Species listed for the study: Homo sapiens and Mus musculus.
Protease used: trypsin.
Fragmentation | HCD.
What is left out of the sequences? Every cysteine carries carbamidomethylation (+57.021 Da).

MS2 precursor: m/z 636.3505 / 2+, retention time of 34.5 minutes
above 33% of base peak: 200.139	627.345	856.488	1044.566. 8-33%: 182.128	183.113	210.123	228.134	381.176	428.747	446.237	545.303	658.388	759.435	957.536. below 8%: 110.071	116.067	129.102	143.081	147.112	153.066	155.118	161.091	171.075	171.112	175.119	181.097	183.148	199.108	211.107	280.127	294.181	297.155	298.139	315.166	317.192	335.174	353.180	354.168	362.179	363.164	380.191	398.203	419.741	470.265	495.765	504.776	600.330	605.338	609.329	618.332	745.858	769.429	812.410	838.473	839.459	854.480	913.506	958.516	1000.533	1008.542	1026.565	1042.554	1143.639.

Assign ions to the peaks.
175.119 → y1
317.192 → y3
446.237 → y4
545.303 → y5
658.388 → y6
759.435 → y7
856.488 → y8
428.747 → y8 2+
957.536 → y9
1044.566 → y10
1143.639 → y11
228.134 → b2
315.166 → b3
838.473 → y8-H2O
839.459 → y8-NH3
419.741 → y8-H2O 2+
470.265 → y9-H2O 2+
210.123 → b2-H2O
211.107 → b2-NH3
297.155 → b3-H2O
298.139 → b3-NH3
398.203 → b4-H2O
1008.542 → b10-H2O
200.139 → a2
627.345 → parent-H2O 2+
143.081 → int AA
171.112 → int TP-CO
181.097 → int TP-H2O
199.108 → int TP

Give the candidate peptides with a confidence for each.
QVSTPTLVEAAR - confident